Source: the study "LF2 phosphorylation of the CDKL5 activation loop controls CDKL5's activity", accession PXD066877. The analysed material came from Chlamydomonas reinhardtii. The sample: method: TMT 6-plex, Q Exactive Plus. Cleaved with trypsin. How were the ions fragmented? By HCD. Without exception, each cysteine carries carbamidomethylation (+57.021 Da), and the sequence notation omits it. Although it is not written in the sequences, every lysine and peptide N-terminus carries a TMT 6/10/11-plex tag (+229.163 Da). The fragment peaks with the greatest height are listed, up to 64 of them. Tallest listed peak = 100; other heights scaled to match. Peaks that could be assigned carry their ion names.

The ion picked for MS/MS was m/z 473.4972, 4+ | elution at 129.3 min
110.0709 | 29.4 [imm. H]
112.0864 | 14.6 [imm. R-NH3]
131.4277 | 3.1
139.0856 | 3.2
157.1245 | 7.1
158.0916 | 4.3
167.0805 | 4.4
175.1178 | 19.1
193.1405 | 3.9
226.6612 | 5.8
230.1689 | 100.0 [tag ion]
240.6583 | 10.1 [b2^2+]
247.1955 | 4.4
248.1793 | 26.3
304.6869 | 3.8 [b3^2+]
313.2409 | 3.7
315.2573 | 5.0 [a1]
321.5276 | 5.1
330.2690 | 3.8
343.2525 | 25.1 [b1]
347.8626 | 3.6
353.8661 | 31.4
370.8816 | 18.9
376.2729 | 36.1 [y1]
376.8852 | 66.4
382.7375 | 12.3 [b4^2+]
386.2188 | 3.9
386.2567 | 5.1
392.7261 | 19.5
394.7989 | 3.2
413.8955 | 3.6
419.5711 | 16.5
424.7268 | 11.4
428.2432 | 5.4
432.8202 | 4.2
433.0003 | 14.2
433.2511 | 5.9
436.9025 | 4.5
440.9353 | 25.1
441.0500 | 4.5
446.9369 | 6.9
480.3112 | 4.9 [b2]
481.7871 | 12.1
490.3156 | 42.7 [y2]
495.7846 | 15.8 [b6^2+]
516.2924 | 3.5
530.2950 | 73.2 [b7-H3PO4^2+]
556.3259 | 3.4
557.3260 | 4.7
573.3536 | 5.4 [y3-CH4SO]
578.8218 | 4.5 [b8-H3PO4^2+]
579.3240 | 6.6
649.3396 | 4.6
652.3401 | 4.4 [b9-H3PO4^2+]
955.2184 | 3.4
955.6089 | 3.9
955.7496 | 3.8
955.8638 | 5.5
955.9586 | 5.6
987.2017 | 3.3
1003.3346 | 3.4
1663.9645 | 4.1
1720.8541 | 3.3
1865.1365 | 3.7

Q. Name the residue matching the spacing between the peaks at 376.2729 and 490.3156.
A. A difference of 114.0427 is observed; it matches asparagine (N), residue mass 114.0429.

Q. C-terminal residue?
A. K, that is, lysine.

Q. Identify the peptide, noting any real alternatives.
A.
* IHQRPES[+79.9663]PM[+15.9949]NK	99%

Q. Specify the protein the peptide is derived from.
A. Kinesin motor domain-containing protein (CHLRE_12g546100v5, A0A2K3D6I6), residues 966 to 976.

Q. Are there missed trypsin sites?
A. No missed cleavages.

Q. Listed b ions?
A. b1, b2, b3, b4 and b6.